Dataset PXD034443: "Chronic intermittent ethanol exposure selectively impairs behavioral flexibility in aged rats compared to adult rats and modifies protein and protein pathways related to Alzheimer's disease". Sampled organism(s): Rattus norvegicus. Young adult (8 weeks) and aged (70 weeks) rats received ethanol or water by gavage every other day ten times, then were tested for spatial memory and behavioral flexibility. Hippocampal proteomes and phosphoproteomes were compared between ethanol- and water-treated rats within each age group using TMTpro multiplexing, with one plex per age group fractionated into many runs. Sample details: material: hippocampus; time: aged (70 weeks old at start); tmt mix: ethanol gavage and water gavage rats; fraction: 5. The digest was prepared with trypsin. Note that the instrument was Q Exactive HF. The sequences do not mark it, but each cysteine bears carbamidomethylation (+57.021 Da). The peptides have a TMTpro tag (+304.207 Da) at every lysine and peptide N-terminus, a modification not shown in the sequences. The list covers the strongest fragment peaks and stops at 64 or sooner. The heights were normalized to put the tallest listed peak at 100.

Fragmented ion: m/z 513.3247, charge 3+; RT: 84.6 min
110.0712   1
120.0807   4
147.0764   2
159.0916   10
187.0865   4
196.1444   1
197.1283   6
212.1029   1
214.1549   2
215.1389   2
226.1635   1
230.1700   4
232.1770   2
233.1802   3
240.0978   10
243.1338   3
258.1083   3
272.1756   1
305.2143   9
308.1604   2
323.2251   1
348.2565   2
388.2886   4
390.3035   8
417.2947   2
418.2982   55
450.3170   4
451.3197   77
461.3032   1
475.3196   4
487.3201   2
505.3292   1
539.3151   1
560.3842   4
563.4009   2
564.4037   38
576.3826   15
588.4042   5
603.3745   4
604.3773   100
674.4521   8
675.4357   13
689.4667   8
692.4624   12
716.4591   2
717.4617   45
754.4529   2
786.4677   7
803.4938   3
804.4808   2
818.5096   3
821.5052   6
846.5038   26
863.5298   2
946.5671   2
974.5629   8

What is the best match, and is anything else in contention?
LWIEQLK [very high]

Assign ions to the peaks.
  604.38 b2
  451.32 y1
  418.30 b1
  717.46 b3
  564.40 y2
  846.50 b4
  576.38 a2
  675.44 y3-NH3
  692.46 y3
  159.09 imm. W
  240.10 internal EQ-H2O
  305.21 whole tag
  390.30 a1
  689.47 a3
  674.45 y3-H2O
  974.56 b5
  821.51 y4
  243.13 internal IE
  803.49 y4-H2O
  258.11 internal EQ
  818.51 a4
  804.48 y4-NH3
  215.14 internal IE-CO
  946.57 a5
  226.16 y1(2+)

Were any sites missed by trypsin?
It has none.

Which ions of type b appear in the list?
b1, b2, b3, b4 and b5.

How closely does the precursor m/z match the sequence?
That is an error of -0.1 ppm, since the calculated m/z is 513.3248.